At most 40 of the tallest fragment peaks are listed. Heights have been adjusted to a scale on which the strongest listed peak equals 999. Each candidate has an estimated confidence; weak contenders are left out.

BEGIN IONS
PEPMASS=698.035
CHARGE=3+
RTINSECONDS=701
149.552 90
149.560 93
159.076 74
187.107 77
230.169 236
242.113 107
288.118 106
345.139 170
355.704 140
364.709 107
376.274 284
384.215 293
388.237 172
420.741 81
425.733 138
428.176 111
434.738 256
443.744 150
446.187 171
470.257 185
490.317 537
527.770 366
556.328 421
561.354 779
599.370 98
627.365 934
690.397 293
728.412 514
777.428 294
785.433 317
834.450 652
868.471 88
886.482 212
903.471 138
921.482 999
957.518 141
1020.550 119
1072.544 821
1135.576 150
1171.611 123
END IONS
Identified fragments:
y(7) 921.482
b(5) 627.365
b(10) 1072.544
y(3) 561.354
y(6) 834.450
y(2) 490.317
b(6) 728.412
b(4) 556.328
b(7) 785.433
y(5) 777.428
y(4) 690.397
y(1) 376.274
cleaved tag 230.169
b(8) 886.482
b(2) 388.237
internal-GTAD 345.139
y(9) 1135.576
b(9) 957.518
b(11) 1171.611
y(8) 1020.550
internal-TAD 288.118
a(5) 599.370
b(8)-H2O 868.471
internal-VS 187.107
internal-TG 159.076
Possible peptides: {"(+229.16)-GTPAATGTADVSGSEANK(+229.16)": 0.99}
Mods: a TMT 6/10/11-plex tag on the N-terminus and a TMT 6/10/11-plex tag on K18 | Elemental formula: C81[13C]8H148N22[15N]2O33 | Calculated mass: 2091.0850 Da | Matched intensity: 78% | Bond coverage: 15 of 17 | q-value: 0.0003 | Protein match: Uncharacterized protein (CTHT_0000880, G0RYX1) | Protein positions: 180-197 | Taxon: Chaetomium thermophilum | Observed mass: 2091.083 Da

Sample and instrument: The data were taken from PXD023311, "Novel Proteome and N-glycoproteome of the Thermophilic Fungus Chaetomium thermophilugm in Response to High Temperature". Origin (species): Thermochaetoides thermophila. Sample conditions: strain: CGMCC 3.17990; material: mycelium; medium: CCM medium; time: 3 days growth; temperature: 30, 50 and 55 °C mixed in one TMT set; fraction: 8. Cleaved with trypsin. These are HCD spectra acquired on Q Exactive Plus.